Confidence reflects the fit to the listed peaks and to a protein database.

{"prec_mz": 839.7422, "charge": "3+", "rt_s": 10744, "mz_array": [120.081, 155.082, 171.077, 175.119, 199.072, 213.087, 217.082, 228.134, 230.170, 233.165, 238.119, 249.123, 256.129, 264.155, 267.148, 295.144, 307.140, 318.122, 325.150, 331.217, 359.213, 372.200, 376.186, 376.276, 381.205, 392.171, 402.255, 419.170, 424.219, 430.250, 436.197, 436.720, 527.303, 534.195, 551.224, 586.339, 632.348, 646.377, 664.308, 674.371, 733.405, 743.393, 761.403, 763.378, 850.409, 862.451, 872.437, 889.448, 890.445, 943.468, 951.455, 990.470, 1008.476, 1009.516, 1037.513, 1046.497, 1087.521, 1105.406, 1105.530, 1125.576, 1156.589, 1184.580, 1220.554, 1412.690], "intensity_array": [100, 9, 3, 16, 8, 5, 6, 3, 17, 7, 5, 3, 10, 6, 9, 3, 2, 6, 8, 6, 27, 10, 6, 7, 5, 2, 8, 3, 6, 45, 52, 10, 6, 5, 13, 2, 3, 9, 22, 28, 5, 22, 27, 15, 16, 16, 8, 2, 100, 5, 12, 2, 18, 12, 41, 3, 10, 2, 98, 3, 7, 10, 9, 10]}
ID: [+229.1629]-EAPFSEFFLDPGTSVLDTC[+57.0215]R
Chance of being right: 0.99
Alternatives: none close
Modifications: a TMT 6/10/11-plex tag on the N-terminus and carbamidomethylation on C19
Share of listed intensity explained: 90%
Bonds covered: 18 of 19
Neutral mass: 2516.205 Da
Stretches of unproven order: T18-C19
What each peak is: 175.119 y1, 436.197 y3, 551.224 y4, 664.308 y5, 763.378 y6, 850.409 y7, 951.455 y8, 1008.476 y9, 1105.530 y10, 1220.554 y11, 359.213 b1, 430.250 b2, 527.303 b3, 674.371 b4, 761.403 b5, 890.445 b6, 1037.513 b7, 1184.580 b8, 1412.690 b10, 318.122 y2-NH3, 419.170 y3-NH3, 534.195 y4-NH3, 990.470 y9-H2O, 1087.521 y10-H2O, 743.393 b5-H2O, 872.437 b6-H2O, 331.217 a1, 402.255 a2, 646.377 a4, 733.405 a5, 862.451 a6, 1009.516 a7, 1156.589 a8, 155.082 int PG, 199.072 int SE-H2O, 213.087 int DP, 217.082 int SE, 238.119 int PGT-H2O, 256.129 int PGT, 267.148 int FF-CO, 295.144 int FF, 376.186 int FLD, 120.081 immonium F, 230.170 cleaved tag

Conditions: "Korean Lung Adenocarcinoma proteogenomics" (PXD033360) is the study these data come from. In terms of species, the sample is from Homo sapiens. Experimental condition: material: lung tissue; clinical group: never-smoker lung adenocarcinoma without EGFR or ALK alteration; extract: tryptic peptides, high-pH reversed-phase fraction, global proteome; fraction: 14. Peptides were produced with trypsin as the protease. Acquisition: HCD on Q Exactive.